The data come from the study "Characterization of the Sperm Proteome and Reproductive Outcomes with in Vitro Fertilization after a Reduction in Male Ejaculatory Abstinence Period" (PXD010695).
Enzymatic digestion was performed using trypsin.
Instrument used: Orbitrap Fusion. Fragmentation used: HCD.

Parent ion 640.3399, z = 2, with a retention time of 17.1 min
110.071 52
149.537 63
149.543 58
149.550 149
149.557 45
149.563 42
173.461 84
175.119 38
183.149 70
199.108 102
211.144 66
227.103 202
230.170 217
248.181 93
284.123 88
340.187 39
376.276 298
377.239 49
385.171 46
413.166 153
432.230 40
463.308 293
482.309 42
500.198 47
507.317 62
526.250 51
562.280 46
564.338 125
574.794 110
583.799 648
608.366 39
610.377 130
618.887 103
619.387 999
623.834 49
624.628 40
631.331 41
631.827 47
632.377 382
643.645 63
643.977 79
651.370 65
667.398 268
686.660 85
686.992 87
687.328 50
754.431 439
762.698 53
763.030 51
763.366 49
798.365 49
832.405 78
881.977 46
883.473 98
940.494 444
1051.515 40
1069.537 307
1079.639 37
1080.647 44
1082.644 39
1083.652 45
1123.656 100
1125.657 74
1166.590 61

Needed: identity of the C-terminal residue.
Lysine (K).

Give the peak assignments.
a2 183.149
int. PE-CO 199.108
b2 211.144
int. PE 227.103
whole tag 230.170
int. PEG 284.123
b3 340.187
y1 376.276
int. PEGE 413.166
y2 463.308
int. PEGES 500.198
b5 526.250
y9-H2O++ 574.794
y9++ 583.799
y3 610.377
p-H2O++ 631.331
p-NH3++ 631.827
y4 667.398
y5 754.431
y6 883.473
y7 940.494
y8 1069.537
y9 1166.590

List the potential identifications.
1) IPEGESGFSK[+229.1629] (confident)

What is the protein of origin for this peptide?
Endosome/lysosome-associated apoptosis and autophagy regulator 1 (ELAPOR1, Q6UXG2), residues 723 to 732.

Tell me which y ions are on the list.
y1, y2, y3, y4, y5, y6, y7, y8 and y9.

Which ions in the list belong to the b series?
b2, b3 and b5.